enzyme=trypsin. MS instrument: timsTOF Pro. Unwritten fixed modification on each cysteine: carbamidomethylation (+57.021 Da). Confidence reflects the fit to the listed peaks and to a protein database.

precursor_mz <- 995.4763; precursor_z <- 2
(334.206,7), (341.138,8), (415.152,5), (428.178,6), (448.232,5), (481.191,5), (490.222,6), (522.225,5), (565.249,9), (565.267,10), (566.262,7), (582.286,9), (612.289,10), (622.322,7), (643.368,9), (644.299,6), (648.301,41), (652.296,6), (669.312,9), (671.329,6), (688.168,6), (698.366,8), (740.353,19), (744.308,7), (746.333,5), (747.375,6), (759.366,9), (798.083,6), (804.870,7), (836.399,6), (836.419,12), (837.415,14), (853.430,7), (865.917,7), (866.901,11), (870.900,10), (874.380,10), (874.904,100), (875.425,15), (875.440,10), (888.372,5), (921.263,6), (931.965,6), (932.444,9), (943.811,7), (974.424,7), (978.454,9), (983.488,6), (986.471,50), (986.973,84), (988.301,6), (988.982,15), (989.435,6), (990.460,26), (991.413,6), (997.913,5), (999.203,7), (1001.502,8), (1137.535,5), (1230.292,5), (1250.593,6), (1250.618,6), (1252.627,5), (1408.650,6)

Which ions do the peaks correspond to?
y5 (648.301) | y6 +V (747.375) | y7 +Q (875.440) | y8 +D (990.460) | y9 +F (1137.535) | y10 +L (1250.618) | y15^2+ (874.904) | b5 (582.286) | b6 +S (669.312) | b7 +A (740.353) | b8 +L (853.430) | y15-H2O^2+ (865.917) | b5-NH3 (565.267) | b6-NH3 (652.296) | b8-NH3 (836.419) | b9-NH3 (983.488) | parent-H2O^2+ (986.471) | parent-NH3^2+ (986.973) | PNES internal (428.178)

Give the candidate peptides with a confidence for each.
  QLPNESALFDQVNSNWK (0.99)

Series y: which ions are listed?
y5, y6, y7, y8, y9, y10 and y15.

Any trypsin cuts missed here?
No site was missed.

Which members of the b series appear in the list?
b5, b6, b7 and b8.